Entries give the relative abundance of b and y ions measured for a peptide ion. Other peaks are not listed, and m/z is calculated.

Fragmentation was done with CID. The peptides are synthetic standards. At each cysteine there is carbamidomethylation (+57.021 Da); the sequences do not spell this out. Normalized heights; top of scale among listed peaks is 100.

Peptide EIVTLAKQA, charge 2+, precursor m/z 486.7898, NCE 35
[417.25,100%] (y4+)
[346.21,92%] (y3+)
[442.27,74%] (b8++)
[631.38,69%] (y6+)
[316.19,56%] (y6++)
[730.45,48%] (y7+)
[530.33,44%] (y5+)
[755.47,42%] (b7+)
[627.37,35%] (b6+)
[243.13,32%] (b2+)
[443.25,31%] (b4+)
[365.73,27%] (y7++)
[556.33,27%] (b5+)
[218.11,21%] (y2+)
[342.20,19%] (b3+)
[422.27,11%] (y8++)
[378.24,6%] (b7++)
[265.67,5%] (y5++)
[209.13,3%] (y4++)
[883.52,3%] (b8+)

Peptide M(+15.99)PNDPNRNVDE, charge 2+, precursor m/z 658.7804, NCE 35
[585.26,100%] (y10++)
[843.40,72%] (y7+)
[527.74,53%] (b9++)
[474.17,39%] (b4+)
[263.09,22%] (y2+)
[958.42,22%] (y8+)
[1054.47,18%] (b9+)
[478.21,15%] (b8++)
[245.10,10%] (b2+)
[1072.47,10%] (y9+)
[536.74,9%] (y9++)
[632.30,9%] (y5+)
[841.36,9%] (b7+)
[955.41,6%] (b8+)
[359.14,4%] (b3+)
[476.20,4%] (y4+)
[1169.52,4%] (y10+)
[362.16,1%] (y3+)

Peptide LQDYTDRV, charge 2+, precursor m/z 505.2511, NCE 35
[768.35,100%] (y6+)
[242.15,31%] (b2+)
[653.33,15%] (y5+)
[446.71,13%] (b7++)
[357.18,12%] (b3+)
[448.71,12%] (y7++)
[490.26,12%] (y4+)
[389.21,5%] (y3+)
[274.19,3%] (y2+)
[520.24,2%] (b4+)
[736.31,2%] (b6+)
[896.41,2%] (y7+)

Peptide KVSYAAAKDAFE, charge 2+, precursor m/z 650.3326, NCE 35
[576.81,100%] (b11++)
[1072.49,81%] (y10+)
[467.75,78%] (b9++)
[751.36,53%] (y7+)
[620.34,50%] (b6+)
[691.38,47%] (b7+)
[822.40,47%] (y8+)
[680.33,41%] (y6+)
[1005.54,38%] (b10+)
[549.30,34%] (b5+)
[586.29,34%] (y11++)
[1171.56,34%] (y11+)
[609.29,28%] (y5+)
[295.13,25%] (y2+)
[503.27,22%] (b10++)
[819.47,22%] (b8+)
[934.50,19%] (b9+)
[228.17,16%] (b2+)
[478.27,16%] (b4+)
[985.46,16%] (y9+)
[315.20,12%] (b3+)
[340.67,9%] (y6++)
[376.18,9%] (y7++)
[1152.60,9%] (b11+)
[310.67,6%] (b6++)
[536.75,3%] (y10++)

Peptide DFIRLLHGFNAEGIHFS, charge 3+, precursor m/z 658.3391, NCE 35
[735.88,100%] (b13++)
[860.95,96%] (b15++)
[792.42,70%] (b14++)
[758.46,60%] (b6+)
[607.33,51%] (b10++)
[448.26,49%] (b7++)
[608.28,49%] (y11++)
[476.77,36%] (b8++)
[707.37,32%] (b12++)
[874.41,32%] (y8+)
[642.85,30%] (b11++)
[1078.50,30%] (y10+)
[895.51,28%] (b7+)
[560.28,23%] (y5+)
[760.36,23%] (y7+)
[550.31,19%] (b9++)
[934.48,17%] (b16++)
[390.18,15%] (y3+)
[689.33,15%] (y6+)
[645.37,13%] (b5+)
[253.12,11%] (y2+)
[532.29,11%] (b4+)
[855.96,11%] (y15++)
[539.75,9%] (y10++)
[799.42,9%] (y14++)
[1021.47,9%] (y9+)
[503.26,6%] (y4+)
[511.24,6%] (y9++)
[721.36,6%] (y13++)
[952.54,4%] (b8+)
[1099.60,4%] (b9+)
[263.10,2%] (b2+)
[376.19,2%] (b3+)
[437.71,2%] (y8++)
[664.82,2%] (y12++)

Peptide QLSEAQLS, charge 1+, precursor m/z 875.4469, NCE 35
[770.40,100%] (b7+)
[657.32,33%] (b6+)
[529.26,28%] (b5+)
[634.30,8%] (y6+)
[458.22,5%] (b4+)
[329.18,3%] (b3+)
[547.27,3%] (y5+)
[347.19,2%] (y3+)
[418.23,2%] (y4+)

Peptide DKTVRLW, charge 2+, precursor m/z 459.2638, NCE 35
[713.43,100%] (b6+)
[205.10,74%] (y1+)
[600.35,40%] (b5+)
[357.22,36%] (b6++)
[287.18,33%] (y4++)
[318.18,31%] (y2+)
[444.25,30%] (b4+)
[573.35,6%] (y4+)
[401.75,4%] (y6++)
[222.63,2%] (b4++)
[300.68,2%] (b5++)
[345.18,1%] (b3+)
[674.40,1%] (y5+)